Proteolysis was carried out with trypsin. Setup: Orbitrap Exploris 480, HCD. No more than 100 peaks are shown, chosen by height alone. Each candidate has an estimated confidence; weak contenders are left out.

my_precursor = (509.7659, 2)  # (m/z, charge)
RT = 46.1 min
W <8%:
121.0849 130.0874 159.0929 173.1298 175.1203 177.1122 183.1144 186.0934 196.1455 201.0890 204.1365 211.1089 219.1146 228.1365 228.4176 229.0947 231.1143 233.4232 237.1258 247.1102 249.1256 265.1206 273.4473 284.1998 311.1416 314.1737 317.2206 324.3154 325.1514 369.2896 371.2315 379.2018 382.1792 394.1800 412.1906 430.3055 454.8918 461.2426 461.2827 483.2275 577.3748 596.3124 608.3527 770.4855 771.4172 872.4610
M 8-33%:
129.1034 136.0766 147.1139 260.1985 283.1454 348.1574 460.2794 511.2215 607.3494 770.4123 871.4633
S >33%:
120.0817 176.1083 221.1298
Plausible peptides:
  FTYFAELK	almost certain
Modified residues: none; Theoretical neutral mass: 1017.5171 Da; Precursor mass error: +0.1 ppm; Bond coverage: 6 of 7
Peak identities:
imm. F 120.0817
a2 221.1298
y6 770.4123
imm. Y 136.0766
y5 607.3494
y2 260.1985
y1 147.1139
y4 460.2794
FAE internal 348.1574
y7 871.4633
y1-H2O 129.1034
YF-CO internal 283.1454
YFAE internal 511.2215
y6+i 771.4172
YFA internal 382.1792
b2 249.1256
y3-H2O 371.2315
YF internal 311.1416
b2-H2O 231.1143
FA internal 219.1146
TY-CO internal 237.1258
y1-NH3 130.0874
y5+i 608.3527
TY internal 265.1206
TYFA internal 483.2275
y7+i 872.4610
AE internal 201.0890
FAEL internal 461.2426
b3 412.1906
imm. F+i 121.0849
TY-H2O internal 247.1102
y4+i 461.2827
AEL internal 314.1737
b3-H2O 394.1800